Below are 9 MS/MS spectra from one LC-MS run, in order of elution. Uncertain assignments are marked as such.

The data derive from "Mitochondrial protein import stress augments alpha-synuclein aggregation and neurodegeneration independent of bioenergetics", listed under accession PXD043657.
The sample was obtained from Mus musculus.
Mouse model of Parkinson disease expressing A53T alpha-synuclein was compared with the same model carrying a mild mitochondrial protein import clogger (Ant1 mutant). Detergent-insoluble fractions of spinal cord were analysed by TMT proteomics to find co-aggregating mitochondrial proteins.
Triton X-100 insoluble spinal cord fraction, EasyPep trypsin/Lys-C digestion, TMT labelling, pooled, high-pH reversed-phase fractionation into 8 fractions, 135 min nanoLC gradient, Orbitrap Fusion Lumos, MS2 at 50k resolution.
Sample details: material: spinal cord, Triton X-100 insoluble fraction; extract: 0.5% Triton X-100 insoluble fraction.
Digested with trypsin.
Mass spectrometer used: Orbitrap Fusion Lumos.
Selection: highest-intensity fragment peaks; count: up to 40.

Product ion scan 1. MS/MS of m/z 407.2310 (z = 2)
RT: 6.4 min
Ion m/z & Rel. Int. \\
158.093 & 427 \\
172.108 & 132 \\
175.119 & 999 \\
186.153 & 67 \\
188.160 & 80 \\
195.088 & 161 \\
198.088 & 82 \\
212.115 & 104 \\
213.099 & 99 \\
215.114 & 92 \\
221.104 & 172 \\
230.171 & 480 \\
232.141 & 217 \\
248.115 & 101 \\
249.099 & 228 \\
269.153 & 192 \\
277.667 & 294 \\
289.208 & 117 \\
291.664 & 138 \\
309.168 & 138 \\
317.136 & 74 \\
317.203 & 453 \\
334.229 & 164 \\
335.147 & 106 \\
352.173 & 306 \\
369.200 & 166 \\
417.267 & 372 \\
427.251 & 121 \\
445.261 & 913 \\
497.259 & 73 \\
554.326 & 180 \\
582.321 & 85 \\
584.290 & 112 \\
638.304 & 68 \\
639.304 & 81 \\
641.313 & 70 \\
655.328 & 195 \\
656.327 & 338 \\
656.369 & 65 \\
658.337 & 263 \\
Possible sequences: no confident match

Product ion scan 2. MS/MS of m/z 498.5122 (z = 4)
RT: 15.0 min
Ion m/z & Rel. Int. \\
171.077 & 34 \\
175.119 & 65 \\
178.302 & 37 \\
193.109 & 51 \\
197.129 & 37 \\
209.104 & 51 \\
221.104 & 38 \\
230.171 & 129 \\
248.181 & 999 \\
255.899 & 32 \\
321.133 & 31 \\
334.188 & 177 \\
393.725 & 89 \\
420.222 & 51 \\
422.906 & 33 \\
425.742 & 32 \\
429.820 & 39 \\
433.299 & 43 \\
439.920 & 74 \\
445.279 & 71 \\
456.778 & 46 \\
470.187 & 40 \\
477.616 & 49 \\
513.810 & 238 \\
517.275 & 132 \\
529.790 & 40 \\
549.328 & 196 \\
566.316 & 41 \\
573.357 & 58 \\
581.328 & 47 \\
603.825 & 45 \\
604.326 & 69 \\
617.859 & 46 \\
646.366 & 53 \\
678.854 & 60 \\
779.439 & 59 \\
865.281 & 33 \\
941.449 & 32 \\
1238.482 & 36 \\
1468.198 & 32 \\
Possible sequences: no confident match

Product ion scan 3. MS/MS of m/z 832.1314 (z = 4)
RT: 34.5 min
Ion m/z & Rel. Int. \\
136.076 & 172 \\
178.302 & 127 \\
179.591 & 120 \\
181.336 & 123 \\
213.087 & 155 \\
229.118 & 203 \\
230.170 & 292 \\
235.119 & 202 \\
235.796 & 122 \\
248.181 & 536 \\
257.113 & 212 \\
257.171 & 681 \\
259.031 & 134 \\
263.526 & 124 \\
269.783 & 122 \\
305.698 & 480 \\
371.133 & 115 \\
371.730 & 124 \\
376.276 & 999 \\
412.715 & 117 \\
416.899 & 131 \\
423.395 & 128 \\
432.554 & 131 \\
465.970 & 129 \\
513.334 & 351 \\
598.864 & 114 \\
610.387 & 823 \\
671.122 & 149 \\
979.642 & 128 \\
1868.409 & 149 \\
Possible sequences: no confident match

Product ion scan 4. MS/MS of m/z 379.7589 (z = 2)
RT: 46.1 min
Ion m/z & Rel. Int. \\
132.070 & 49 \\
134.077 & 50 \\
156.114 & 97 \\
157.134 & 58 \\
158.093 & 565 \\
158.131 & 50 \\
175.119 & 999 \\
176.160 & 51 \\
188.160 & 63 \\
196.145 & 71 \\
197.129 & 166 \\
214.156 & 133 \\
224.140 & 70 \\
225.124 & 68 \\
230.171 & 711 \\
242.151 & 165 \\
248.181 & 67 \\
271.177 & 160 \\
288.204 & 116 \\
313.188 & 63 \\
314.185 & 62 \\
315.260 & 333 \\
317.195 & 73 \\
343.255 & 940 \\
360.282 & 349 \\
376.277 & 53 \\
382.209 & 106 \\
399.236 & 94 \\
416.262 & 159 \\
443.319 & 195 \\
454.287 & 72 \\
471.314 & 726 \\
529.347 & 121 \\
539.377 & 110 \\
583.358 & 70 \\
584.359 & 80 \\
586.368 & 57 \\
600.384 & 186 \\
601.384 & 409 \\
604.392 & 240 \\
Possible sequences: no reliable match

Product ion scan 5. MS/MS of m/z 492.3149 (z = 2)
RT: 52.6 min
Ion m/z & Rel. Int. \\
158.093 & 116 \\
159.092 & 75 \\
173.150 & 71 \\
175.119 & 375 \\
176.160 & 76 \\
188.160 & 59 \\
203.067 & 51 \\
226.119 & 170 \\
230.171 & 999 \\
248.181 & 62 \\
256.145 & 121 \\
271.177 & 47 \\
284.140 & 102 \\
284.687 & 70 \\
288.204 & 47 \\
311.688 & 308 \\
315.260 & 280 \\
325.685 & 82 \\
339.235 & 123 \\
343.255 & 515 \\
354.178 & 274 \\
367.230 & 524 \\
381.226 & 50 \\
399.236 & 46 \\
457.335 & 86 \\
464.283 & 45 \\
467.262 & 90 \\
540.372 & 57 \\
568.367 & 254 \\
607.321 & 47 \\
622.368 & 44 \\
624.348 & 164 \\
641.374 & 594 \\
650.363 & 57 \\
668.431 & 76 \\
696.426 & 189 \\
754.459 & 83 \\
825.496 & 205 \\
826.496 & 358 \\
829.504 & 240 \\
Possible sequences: no reliable match

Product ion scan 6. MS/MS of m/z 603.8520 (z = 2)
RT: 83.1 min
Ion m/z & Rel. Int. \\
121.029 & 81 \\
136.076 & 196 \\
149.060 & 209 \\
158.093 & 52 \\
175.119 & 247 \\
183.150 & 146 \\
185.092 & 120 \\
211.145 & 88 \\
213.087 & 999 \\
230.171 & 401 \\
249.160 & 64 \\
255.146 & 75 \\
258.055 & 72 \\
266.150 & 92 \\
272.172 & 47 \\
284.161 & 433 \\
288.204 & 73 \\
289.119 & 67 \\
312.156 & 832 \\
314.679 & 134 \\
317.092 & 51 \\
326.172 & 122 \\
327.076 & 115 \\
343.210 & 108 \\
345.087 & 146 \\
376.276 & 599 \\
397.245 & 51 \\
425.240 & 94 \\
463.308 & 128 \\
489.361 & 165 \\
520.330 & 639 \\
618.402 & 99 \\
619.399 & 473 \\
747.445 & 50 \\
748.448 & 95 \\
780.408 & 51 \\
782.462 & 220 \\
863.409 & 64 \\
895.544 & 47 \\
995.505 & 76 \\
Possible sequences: none found

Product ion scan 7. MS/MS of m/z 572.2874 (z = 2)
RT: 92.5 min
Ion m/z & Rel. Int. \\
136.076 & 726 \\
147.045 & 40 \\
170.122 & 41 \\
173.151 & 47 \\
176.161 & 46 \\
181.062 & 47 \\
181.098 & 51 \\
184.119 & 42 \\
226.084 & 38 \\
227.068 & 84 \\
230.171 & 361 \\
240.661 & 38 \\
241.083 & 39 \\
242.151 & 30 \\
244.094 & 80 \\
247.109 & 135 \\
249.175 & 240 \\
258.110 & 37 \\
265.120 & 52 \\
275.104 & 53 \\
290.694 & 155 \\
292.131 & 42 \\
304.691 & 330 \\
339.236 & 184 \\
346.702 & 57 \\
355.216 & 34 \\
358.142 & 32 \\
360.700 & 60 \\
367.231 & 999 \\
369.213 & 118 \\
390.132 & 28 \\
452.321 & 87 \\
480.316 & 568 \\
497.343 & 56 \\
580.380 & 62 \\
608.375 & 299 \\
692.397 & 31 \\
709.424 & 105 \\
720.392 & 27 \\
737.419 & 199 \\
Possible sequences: unidentified

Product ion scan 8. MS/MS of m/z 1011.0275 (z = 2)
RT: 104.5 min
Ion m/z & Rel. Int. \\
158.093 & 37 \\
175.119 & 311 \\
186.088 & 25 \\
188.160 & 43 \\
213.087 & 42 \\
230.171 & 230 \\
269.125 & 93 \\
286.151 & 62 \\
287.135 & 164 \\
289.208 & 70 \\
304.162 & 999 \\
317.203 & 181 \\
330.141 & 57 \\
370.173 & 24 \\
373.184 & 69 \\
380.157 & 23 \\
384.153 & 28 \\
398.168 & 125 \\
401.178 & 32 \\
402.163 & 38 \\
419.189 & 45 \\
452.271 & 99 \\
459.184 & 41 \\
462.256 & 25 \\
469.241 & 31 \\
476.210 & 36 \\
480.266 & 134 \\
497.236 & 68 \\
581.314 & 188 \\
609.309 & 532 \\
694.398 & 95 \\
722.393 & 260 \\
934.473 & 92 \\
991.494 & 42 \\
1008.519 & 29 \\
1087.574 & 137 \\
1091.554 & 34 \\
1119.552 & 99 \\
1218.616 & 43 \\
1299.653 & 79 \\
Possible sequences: no peptide assigned

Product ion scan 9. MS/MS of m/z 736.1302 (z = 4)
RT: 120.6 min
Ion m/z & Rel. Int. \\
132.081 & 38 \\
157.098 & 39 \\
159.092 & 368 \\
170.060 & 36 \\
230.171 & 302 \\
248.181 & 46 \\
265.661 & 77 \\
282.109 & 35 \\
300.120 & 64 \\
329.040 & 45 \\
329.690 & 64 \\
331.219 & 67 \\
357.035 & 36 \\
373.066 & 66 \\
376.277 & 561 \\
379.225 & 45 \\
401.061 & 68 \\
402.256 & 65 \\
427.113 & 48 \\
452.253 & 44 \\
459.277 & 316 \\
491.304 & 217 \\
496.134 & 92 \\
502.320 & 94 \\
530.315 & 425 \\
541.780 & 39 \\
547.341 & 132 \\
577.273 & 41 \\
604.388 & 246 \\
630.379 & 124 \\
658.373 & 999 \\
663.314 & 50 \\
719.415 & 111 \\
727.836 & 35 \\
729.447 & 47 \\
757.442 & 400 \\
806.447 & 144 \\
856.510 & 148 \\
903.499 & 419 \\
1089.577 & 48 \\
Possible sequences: unknown